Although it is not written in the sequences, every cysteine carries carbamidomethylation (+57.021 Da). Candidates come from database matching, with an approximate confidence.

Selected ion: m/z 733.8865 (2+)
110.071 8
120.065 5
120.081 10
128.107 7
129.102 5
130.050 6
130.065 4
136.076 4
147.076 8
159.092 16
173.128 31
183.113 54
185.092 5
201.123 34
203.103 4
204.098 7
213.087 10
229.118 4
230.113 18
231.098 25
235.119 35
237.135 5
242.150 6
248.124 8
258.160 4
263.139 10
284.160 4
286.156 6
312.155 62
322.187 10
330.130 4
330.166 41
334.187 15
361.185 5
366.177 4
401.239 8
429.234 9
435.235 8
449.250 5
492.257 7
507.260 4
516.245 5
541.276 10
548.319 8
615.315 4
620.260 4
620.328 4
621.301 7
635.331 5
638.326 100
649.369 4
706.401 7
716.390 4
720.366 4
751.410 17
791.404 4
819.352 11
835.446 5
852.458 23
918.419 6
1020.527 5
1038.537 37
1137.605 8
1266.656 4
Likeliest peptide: VTEVWTLPHVTGQ (99%)
PTMs: none; Theoretical neutral mass: 1465.7565 Da; Mass error: +1.3 ppm; Share of listed intensity explained: 78%; Cleavages seen: 9 of 12; Protein: Retinol-binding protein 3 (RBP3, P12661); Location: 818-830; Taxon: Bos taurus; Measured neutral mass: 1465.758 Da; Peptide ends: one end was not made by the enzyme; Order not shown by the fragments: V1-T2, H9-T11
Annotation: y6 at 638.326, b3-18 at 312.155, b2-18 at 183.113, b3 at 330.166, y9 at 1038.537, internal-PH at 235.119, b2 at 201.123, a2 at 173.128, internal-TE at 231.098, y8 at 852.458, y7 at 751.410, W immonium at 159.092, internal-PHV at 334.187, y5 at 541.276, internal-TE-18 at 213.087, b4 at 429.234, internal-PHVT at 435.235, y1 at 147.076, a4 at 401.239, H immonium at 110.071, y10 at 1137.605, internal-PHVTG at 492.257, y2 at 204.098, y6-17 at 621.301, y1-17 at 130.050, internal-VW at 286.156, internal-TLPH at 449.250, internal-TEVW at 516.245, y9-18 at 1020.527, internal-HV at 237.135, internal-EV at 229.118, b5 at 615.315, y11 at 1266.656, internal-VW-28 at 258.160, internal-TE-28 at 203.103

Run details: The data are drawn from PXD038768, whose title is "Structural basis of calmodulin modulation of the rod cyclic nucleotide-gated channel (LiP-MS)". The origin of the sample is Bos taurus. Experimental condition: material: rod outer segment membranes. The proteins were cleaved with trypsin. Measured on Orbitrap Exploris 480 (HCD).